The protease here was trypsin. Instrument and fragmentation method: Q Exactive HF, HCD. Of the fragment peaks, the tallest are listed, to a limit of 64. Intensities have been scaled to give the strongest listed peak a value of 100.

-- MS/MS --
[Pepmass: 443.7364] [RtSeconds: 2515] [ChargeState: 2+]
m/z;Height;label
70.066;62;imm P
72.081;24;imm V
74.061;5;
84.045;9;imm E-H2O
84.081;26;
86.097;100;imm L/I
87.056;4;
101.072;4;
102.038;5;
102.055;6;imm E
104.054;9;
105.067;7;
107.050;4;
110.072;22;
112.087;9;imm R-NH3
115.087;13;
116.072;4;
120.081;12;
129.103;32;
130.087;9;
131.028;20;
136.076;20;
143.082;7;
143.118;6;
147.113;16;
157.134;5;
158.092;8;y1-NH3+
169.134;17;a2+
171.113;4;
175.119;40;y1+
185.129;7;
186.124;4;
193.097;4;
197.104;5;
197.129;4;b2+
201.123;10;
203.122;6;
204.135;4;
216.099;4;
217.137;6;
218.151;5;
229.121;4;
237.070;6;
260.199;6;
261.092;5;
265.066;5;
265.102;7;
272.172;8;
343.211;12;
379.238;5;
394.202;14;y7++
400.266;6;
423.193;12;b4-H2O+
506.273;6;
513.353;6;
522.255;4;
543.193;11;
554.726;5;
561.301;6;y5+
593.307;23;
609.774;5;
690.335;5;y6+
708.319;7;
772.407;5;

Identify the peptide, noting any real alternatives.
VPEDSLAR
ID confidence: fairly confident, 95%
Not ruled out: none found

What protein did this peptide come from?
Ras GTPase-activating protein 4 (RASA4, O43374), residues 764 to 771 (not unique: other genes encoding it, 1).

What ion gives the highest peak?
The peak at m/z 86.097 is imm L/I: the immonium ion of leucine or isoleucine.

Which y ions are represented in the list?
y1, y5, y6 and y7.

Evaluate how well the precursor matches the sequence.
The mass error is +3.0 ppm, as the calculated m/z is 443.7351.